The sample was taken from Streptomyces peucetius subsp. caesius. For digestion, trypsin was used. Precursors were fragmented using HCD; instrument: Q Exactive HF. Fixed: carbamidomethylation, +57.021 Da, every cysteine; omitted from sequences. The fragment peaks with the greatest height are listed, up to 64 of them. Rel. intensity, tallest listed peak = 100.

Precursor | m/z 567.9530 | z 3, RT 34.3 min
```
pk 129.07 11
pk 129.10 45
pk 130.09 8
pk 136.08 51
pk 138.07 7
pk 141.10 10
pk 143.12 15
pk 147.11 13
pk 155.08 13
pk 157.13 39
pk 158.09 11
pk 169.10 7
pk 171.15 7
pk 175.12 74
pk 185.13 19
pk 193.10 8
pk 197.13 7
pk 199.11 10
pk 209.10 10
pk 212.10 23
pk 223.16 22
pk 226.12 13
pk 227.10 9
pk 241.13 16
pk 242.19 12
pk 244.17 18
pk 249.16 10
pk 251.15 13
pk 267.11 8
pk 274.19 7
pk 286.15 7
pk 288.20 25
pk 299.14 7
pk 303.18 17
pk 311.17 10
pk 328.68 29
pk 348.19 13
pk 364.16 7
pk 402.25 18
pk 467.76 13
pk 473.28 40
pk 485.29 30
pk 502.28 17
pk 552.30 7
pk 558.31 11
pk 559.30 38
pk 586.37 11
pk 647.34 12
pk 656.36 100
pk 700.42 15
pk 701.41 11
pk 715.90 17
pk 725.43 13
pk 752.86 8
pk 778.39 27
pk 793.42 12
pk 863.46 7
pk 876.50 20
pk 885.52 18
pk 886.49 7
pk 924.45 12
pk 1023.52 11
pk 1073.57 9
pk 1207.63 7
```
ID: MPEHAIVMHPGPMVR
Est. probability: 0.99
Close rivals: -
Modifications: none | Formula: C74H120N22O18S3 | Calculated monoisotopic mass: 1700.8313 Da | Mass error: +3.4 ppm | Bonds covered: 8 of 14 | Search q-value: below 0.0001 | Observed mass: 1700.837 Da
Annotated peaks:
175.12  y1
274.19  y2
502.28  y4
559.30  y5
656.36  y6
328.68  y6^2
793.42  y7
924.45  y8
1023.52  y9
778.39  b7
158.09  y1-NH3
364.16  internal PEH
Apparently also in the isolation window: AIYAPNSTGQNLAVQR, 3+, precursor 568.31. Ions: b2 185.13, y2 303.18, b3 348.19, y3 402.25, y4 473.28, y5 586.37, y10 1073.57